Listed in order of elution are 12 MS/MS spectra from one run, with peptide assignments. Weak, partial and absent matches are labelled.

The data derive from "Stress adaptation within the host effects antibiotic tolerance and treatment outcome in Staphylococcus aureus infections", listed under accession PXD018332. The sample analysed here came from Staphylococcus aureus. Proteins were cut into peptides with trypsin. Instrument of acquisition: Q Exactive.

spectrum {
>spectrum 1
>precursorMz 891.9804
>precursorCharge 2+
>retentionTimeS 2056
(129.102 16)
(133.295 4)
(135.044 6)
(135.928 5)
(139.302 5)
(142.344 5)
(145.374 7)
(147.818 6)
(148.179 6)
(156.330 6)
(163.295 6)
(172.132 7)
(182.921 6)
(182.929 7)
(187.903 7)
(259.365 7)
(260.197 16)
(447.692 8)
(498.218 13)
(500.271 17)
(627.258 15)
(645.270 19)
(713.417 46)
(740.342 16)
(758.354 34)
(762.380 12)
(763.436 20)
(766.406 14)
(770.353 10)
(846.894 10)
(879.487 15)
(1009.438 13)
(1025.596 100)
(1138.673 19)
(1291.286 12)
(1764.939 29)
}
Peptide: EEKEEIPSKPQIDIK
Chance of being right: 90%
Monoisotopic mass: 1781.9411 Da
Matched intensity: 59%
Source protein: Methionine--tRNA ligase (metG, P67578)
Protein positions: 542-556
Residues the ladder does not order: E1-E5, P7-K9, P10-D13, I14-K15
Peak identities:
- 260.20: y2
- 713.42: y6
- 1025.60: y9
- 1138.67: y10
- 645.27: b5
- 758.35: b6
- 762.38: b13(2+)
- 129.10: y1-18
- 498.22: b4-18
- 627.26: b5-18
- 740.34: b6-18
- 500.27: int. KEEI

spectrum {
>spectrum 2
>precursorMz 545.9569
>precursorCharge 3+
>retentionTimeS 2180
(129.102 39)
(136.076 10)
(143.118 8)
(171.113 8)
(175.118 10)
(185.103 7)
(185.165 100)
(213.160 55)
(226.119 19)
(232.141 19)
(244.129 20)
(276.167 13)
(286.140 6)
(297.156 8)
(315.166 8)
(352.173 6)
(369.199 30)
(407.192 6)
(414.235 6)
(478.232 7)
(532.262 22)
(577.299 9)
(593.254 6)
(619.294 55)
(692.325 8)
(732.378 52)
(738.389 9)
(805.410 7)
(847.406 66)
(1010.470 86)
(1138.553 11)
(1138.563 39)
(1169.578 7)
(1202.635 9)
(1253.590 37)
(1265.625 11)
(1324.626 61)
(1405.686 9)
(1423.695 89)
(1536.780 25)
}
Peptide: VLVADKYDLSYHGR
Chance of being right: 99%
Monoisotopic mass: 1634.8417 Da
Matched intensity: 85%
Residues the ladder does not order: none
Peak identities:
- 175.12: y1
- 232.14: y2
- 369.20: y3
- 185.10: y3(2+)
- 532.26: y4
- 619.29: y5
- 732.38: y6
- 847.41: y7
- 1010.47: y8
- 1138.56: y9
- 1253.59: y10
- 1324.63: y11
- 1423.70: y12
- 1536.78: y13
- 213.16: b2
- 352.17: y3-17
- 1405.69: y12-18
- 185.17: a2
- 143.12: int. VA-28
- 171.11: int. VA
- 244.13: int. DK
- 286.14: int. VAD
- 315.17: int. ADK
- 407.19: int. DKY
- 414.24: int. VADK
- 478.23: int. ADKY
- 136.08: immonium Y

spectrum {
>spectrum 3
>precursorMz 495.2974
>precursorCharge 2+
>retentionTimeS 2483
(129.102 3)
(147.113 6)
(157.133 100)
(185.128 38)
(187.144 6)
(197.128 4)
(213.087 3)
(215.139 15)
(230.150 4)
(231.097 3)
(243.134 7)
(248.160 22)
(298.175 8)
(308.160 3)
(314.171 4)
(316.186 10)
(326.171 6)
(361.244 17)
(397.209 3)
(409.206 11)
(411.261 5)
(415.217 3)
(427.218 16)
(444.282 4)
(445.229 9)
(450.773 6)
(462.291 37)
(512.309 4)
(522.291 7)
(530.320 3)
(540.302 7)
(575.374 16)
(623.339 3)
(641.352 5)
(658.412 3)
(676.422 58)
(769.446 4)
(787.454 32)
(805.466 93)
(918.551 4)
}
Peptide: ALETITLTK
Chance of being right: 99%
Monoisotopic mass: 988.5805 Da
Matched intensity: 87%
Source protein: Argininosuccinate synthase (argG, P63644)
Protein positions: 284-292
Residues the ladder does not order: none
Peak identities:
- 147.11: y1
- 248.16: y2
- 361.24: y3
- 462.29: y4
- 575.37: y5
- 676.42: y6
- 805.47: y7
- 918.55: y8
- 185.13: b2
- 314.17: b3
- 415.22: b4
- 129.10: y1-18
- 230.15: y2-18
- 444.28: y4-18
- 658.41: y6-18
- 787.45: y7-18
- 450.77: y8-18(2+)
- 397.21: b4-18
- 157.13: a2
- 187.14: int. TI-28
- 197.13: int. TI-18
- 213.09: int. ET-18
- 215.14: int. TI
- 231.10: int. ET
- 243.13: int. LE
- 298.18: int. TIT-18
- 316.19: int. TIT
- 445.23: int. ETIT

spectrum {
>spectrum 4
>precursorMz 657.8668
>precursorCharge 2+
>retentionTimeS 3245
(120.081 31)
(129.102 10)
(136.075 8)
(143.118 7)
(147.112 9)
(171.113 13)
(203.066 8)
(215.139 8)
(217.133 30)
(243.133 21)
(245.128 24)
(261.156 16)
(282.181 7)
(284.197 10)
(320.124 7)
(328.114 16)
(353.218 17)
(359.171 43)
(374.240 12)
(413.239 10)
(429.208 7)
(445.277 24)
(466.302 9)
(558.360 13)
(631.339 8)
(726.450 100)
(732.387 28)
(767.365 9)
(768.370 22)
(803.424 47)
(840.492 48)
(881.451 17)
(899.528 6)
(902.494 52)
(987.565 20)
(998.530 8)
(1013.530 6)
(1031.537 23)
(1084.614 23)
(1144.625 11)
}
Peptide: GLLEVATQQIDK
Chance of being right: 99%
Monoisotopic mass: 1313.7191 Da
Matched intensity: 30%
Residues the ladder does not order: G1-L2, Q8-D11
Peak identities:
- 147.11: y1
- 631.34: y5
- 732.39: y6
- 803.42: y7
- 902.49: y8
- 1031.54: y9
- 1144.63: y10
- 171.11: b2
- 284.20: b3
- 413.24: b4
- 129.10: y1-18
- 1013.53: y9-18
- 143.12: a2
- 429.21: int. ATQQ
Looks chimeric with: DDPFNPAIALNK/2 at m/z 657.84, with y2 261.16, b3 328.11, y3 374.24, y4 445.28, y5 558.36, y7 726.45, y8 840.49, y9 987.57, y10 1084.61

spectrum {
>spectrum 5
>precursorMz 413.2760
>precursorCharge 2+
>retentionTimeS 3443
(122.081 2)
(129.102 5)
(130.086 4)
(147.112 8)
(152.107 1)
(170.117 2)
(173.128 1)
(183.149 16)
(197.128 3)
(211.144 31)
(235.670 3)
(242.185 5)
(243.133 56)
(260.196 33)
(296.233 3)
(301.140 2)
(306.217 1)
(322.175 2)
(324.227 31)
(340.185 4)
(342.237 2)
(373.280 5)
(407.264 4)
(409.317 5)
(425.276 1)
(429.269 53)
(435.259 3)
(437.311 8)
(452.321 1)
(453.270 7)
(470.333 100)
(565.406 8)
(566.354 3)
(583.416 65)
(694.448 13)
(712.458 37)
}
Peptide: LEIPIIK
Chance of being right: 99%
Monoisotopic mass: 824.5371 Da
Matched intensity: 84%
Source protein: Fructose-1,6-bisphosphatase class 3 (fbp, Q99RB9)
Protein positions: 325-331
Residues the ladder does not order: none
Peak identities:
- 147.11: y1
- 260.20: y2
- 373.28: y3
- 470.33: y4
- 235.67: y4(2+)
- 583.42: y5
- 712.46: y6
- 243.13: b2
- 453.27: b4
- 566.35: b5
- 129.10: y1-18
- 130.09: y1-17
- 242.19: y2-18
- 452.32: y4-18
- 694.45: y6-18
- 435.26: b4-18
- 425.28: a4
- 183.15: int. IP-28
- 211.14: int. IP
- 322.18: int. EIP-18
- 324.23: int. IPI
- 340.19: int. EIP
- 437.31: int. IPII

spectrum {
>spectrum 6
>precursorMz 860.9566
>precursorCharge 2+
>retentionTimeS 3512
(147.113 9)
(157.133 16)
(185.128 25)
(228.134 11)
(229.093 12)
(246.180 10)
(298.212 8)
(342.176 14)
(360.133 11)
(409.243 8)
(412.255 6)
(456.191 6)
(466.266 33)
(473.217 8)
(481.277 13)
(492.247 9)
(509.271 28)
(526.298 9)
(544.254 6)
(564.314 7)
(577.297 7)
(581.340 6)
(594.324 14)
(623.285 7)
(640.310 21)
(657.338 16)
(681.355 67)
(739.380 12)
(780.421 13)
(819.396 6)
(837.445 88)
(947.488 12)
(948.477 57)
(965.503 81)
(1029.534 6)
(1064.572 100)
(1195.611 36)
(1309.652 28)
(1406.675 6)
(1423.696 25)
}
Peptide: ALLNNMVQGVSQGYVK
Chance of being right: 99%
Monoisotopic mass: 1719.8978 Da
Matched intensity: 92%
Source protein: Large ribosomal subunit protein uL6 (rplF, Q99S36)
Protein positions: 70-85
Residues the ladder does not order: A1-L2
Peak identities:
- 147.11: y1
- 246.18: y2
- 409.24: y3
- 466.27: y4
- 594.32: y5
- 681.36: y6
- 780.42: y7
- 837.45: y8
- 965.50: y9
- 1064.57: y10
- 1195.61: y11
- 1309.65: y12
- 1423.70: y13
- 185.13: b2
- 298.21: b3
- 412.26: b4
- 526.30: b5
- 657.34: b6
- 577.30: y5-17
- 947.49: y9-18
- 948.48: y9-17
- 1406.68: y13-17
- 509.27: b5-17
- 640.31: b6-17
- 739.38: b7-17
- 157.13: a2
- 228.13: int. LN
- 229.09: int. NN
- 342.18: int. LNN
- 360.13: int. NNM
- 473.22: int. LNNM

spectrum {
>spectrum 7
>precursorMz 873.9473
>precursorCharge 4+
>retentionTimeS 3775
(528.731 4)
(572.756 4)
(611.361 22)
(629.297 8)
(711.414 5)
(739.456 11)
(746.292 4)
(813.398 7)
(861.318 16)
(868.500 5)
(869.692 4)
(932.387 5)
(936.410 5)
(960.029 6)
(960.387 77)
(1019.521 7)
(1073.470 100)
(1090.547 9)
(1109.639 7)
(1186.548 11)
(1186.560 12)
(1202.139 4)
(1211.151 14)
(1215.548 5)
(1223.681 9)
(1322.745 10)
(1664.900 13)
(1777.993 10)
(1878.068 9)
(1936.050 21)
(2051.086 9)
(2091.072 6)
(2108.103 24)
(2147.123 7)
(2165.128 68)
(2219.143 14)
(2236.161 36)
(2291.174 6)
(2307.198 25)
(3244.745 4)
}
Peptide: AMHENYDVLIAAGGDGTLNEVVNGIAEKPNRPK
Chance of being right: 99%
Monoisotopic mass: 3491.7467 Da
Matched intensity: 86%
Source protein: Diacylglycerol kinase (dagK, Q99SY8)
Protein positions: 54-86
Residues the ladder does not order: A1-Y6, G16-T17, N19-E20, G24-A26, P29-K33
Peak identities:
- 611.36: y5
- 739.46: y6
- 868.50: y7
- 1109.64: y10
- 1223.68: y11
- 1322.75: y12
- 711.41: y13(2+)
- 1664.90: y15
- 1777.99: y16
- 1936.05: y18
- 2051.09: y19
- 2108.10: y20
- 2165.13: y21
- 2236.16: y22
- 2307.20: y23
- 746.29: b6
- 861.32: b7
- 960.39: b8
- 1073.47: b9
- 1186.56: b10
- 629.30: b11(2+)
- 2091.07: y20-17
- 2147.12: y21-18
- 2219.14: y22-17
- 1202.14: y24-17(2+)
- 528.73: b9-17(2+)
- 932.39: a8
- 869.69: precursor-17(4+)

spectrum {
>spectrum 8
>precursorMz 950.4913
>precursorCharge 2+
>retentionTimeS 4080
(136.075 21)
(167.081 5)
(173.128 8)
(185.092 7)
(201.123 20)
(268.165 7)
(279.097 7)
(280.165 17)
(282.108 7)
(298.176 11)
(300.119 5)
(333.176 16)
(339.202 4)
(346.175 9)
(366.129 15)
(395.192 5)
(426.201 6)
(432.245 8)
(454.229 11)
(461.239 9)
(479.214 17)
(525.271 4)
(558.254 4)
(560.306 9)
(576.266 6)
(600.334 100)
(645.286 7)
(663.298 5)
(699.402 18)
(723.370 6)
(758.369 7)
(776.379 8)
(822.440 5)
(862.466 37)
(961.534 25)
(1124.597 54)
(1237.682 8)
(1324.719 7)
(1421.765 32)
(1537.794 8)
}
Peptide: LSYDPSIYVYVPAVADK
Chance of being right: 99%
Monoisotopic mass: 1898.9666 Da
Matched intensity: 97%
Source protein: 4,4'-diapophytoene desaturase (4,4'-diaponeurosporene-forming) (crtN, Q99R76)
Protein positions: 347-363
Residues the ladder does not order: L1-S2, Y3-D4, P12-A13, A15-K17
Peak identities:
- 333.18: y3
- 432.25: y4
- 600.33: y6
- 699.40: y7
- 862.47: y8
- 961.53: y9
- 1124.60: y10
- 1237.68: y11
- 1324.72: y12
- 1421.77: y13
- 201.12: b2
- 479.21: b4
- 576.27: b5
- 663.30: b6
- 776.38: b7
- 346.18: b3-18
- 558.25: b5-18
- 645.29: b6-18
- 758.37: b7-18
- 173.13: a2
- 167.08: int. PS-18
- 185.09: int. PS
- 268.17: int. VPA
- 279.10: int. YD
- 280.17: int. PSI-18
- 282.11: int. DPS-18
- 298.18: int. PSI
- 300.12: int. DPS
- 339.20: int. PAVA
- 366.13: int. SYD
- 426.20: int. YVY
- 454.23: int. PAVAD
- 461.24: int. PSIY
- 525.27: int. YVYV
- 560.31: int. PSIYV
- 723.37: int. PSIYVY
- 136.08: immonium Y

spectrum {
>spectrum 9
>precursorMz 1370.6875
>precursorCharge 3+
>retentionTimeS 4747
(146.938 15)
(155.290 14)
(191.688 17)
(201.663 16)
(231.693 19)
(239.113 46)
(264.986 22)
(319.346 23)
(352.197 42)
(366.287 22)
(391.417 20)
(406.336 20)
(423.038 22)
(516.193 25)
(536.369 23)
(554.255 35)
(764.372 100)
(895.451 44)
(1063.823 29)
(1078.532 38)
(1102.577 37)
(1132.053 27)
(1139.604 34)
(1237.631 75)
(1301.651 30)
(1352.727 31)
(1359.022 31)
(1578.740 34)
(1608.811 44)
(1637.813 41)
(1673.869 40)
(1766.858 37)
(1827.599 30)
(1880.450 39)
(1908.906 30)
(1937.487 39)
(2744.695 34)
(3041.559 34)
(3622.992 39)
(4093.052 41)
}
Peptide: THLSDLDIANQSTLQPIKDIAASVGISEDALEPYGHYK
Chance of being right: 60%
Close rivals: none of these (40%)
Peak identities:
- 764.37: y6
- 1578.74: y14
- 239.11: b2
- 352.20: b3
- 554.26: b5
- 895.45: b8
- 1637.81: b15
- 1102.58: b20(2+)

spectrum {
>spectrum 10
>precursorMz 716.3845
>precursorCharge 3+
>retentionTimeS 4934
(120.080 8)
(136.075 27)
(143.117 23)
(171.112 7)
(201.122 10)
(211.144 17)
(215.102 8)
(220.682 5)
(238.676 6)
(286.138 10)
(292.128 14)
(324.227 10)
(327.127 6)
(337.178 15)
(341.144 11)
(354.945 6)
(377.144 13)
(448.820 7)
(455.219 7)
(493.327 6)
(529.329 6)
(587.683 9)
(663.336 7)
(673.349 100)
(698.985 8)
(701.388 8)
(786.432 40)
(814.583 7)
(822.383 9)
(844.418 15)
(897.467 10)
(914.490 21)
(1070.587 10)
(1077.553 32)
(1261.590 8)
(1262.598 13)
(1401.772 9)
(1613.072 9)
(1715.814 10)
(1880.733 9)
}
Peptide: GTNFDVLPLIYQLPNESVK
Chance of being right: 90%
Monoisotopic mass: 2146.1310 Da
Matched intensity: 63%
Residues the ladder does not order: G1-P8, P14-K19
Peak identities:
- 673.35: y6
- 337.18: y6(2+)
- 786.43: y7
- 914.49: y8
- 1077.55: y9
- 844.42: b8
- 1070.59: b10
- 897.47: y8-17
- 211.14: int. LP
- 215.10: int. DV
- 292.13: int. YQ
- 324.23: int. LPL
- 341.14: int. PNE
- 377.14: int. NFD
- 120.08: immonium F
- 136.08: immonium Y

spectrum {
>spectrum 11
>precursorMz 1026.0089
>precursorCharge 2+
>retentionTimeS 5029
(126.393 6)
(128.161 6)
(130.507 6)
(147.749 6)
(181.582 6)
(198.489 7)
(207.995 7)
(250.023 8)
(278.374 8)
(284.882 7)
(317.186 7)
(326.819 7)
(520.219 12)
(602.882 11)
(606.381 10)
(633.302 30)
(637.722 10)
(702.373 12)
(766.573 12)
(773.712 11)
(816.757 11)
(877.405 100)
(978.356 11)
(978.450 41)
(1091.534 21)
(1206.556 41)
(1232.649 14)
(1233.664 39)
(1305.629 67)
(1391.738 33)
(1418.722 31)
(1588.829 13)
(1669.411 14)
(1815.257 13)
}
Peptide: FEWGLIVDITPPDYETR
Chance of being right: 99%
Monoisotopic mass: 2050.0048 Da
Matched intensity: 56%
Residues the ladder does not order: F1-W3, P11-R17
Peak identities:
- 877.41: y7
- 978.45: y8
- 1091.53: y9
- 1206.56: y10
- 1305.63: y11
- 1418.72: y12
- 1588.83: y14
- 520.22: b4
- 633.30: b5

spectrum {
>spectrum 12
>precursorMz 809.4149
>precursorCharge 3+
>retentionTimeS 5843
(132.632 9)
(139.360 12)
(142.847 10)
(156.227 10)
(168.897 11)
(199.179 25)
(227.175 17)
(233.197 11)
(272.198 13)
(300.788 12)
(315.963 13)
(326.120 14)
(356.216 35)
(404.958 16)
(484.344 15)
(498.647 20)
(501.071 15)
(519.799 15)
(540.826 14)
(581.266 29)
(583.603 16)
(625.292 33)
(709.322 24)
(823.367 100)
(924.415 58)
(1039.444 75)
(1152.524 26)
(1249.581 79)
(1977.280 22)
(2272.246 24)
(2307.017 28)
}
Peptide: LLEIFFSVIDPLDTGGQYQDR
Chance of being right: 90%
Monoisotopic mass: 2425.2165 Da
Matched intensity: 63%
Source protein: Peptide methionine sulfoxide reductase MsrA 1 (msrA1, P0A081)
Protein positions: 71-91
Residues the ladder does not order: I4-D10, Y18-R21
Peak identities:
- 581.27: y4
- 709.32: y5
- 823.37: y7
- 924.42: y8
- 1039.44: y9
- 1152.52: y10
- 1249.58: y11
- 625.29: y11(2+)
- 227.18: b2
- 356.22: b3
- 199.18: a2